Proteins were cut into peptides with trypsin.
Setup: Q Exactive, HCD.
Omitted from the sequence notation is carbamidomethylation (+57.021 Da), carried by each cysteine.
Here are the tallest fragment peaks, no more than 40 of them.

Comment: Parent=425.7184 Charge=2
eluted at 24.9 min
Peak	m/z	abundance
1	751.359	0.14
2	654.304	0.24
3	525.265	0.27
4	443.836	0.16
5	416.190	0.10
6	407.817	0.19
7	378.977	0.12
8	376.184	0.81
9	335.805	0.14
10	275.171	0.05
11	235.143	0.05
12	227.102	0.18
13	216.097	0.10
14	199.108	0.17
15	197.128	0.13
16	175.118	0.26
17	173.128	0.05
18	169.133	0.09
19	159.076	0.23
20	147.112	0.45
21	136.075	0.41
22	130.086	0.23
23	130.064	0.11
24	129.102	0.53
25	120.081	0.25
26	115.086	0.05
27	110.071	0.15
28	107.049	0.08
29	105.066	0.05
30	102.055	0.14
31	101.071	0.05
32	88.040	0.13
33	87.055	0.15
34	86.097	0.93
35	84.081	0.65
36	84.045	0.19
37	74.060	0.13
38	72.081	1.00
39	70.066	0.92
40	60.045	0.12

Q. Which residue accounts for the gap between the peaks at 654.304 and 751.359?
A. Spacing 97.055 -> proline (P), residue mass 97.053.

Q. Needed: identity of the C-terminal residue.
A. Lysine, written K.

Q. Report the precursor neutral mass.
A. Applying (m/z − 1.00728) × 2 yields 849.422 Da.

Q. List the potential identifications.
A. VPEYSGAK
Probability: 99%
Next best: none found

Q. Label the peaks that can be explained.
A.
- 147.112: y1 +K
- 275.171: y3 +GA
- 525.265: y5 +YS
- 654.304: y6 +E
- 751.359: y7 +P
- 376.184: y7 2+
- 197.128: b2 +VP
- 129.102: y1-H2O
- 130.086: y1-NH3
- 169.133: a2
- 199.108: internal-PE-CO
- 216.097: internal-SGA
- 227.102: internal-PE
- 60.045: Imm-S
- 70.066: Imm-P
- 72.081: Imm-V
- 84.045: Imm-E-H2O
- 84.081: Imm-K-NH3
- 102.055: Imm-E
- 136.075: Imm-Y

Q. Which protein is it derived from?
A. Putative pyridoxal reductase (YPR127W, Q06494), residues 289 to 296.

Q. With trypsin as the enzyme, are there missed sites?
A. None.

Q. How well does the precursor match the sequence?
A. Calculated m/z 425.7189 implies an error of -1.2 ppm.